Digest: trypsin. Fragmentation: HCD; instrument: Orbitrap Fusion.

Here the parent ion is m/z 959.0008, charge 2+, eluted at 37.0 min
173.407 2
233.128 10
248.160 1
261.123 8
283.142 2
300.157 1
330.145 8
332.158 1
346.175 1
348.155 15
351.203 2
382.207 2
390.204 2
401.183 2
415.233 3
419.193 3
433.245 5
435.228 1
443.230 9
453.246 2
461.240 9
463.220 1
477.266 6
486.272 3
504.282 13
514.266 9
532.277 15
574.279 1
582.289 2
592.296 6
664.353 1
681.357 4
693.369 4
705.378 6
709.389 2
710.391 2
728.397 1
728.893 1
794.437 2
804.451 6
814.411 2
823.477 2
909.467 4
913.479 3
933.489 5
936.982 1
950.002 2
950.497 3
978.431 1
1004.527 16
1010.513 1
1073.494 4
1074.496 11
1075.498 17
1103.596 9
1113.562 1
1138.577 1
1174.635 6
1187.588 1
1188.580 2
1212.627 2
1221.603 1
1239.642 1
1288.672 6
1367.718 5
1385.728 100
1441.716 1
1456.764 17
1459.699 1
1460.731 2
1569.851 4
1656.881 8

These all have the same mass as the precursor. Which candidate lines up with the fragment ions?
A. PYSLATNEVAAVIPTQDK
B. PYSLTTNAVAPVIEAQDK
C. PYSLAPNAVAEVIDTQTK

C.

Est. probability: 0.99
Annotated peaks: a2 at 233.128, y2 at 248.160, b2 at 261.123, internal APN at 283.142, internal VAE at 300.157, b3-H2O at 330.145, b3 at 348.155, internal PNAV at 382.207, a4 at 433.245, internal YSLA at 435.228, b4-H2O at 443.230, internal PNAVA at 453.246, b4 at 461.240, y4 at 477.266, a5 at 504.282, b5-H2O at 514.266, b5 at 532.277, y5-H2O at 574.279, internal PNAVAE at 582.289, y5 at 592.296, y13++ at 693.369, y6 at 705.378, y14++ at 728.893, y7 at 804.451, b8 at 814.411, b9 at 913.479, y8 at 933.489, p-H2O++ at 950.002, p-NH3++ at 950.497, y9 at 1004.527, y10 at 1103.596, b11 at 1113.562, y11 at 1174.635, b12 at 1212.627, y12 at 1288.672, y13-H2O at 1367.718, y13 at 1385.728, y14 at 1456.764, y15 at 1569.851, y16 at 1656.881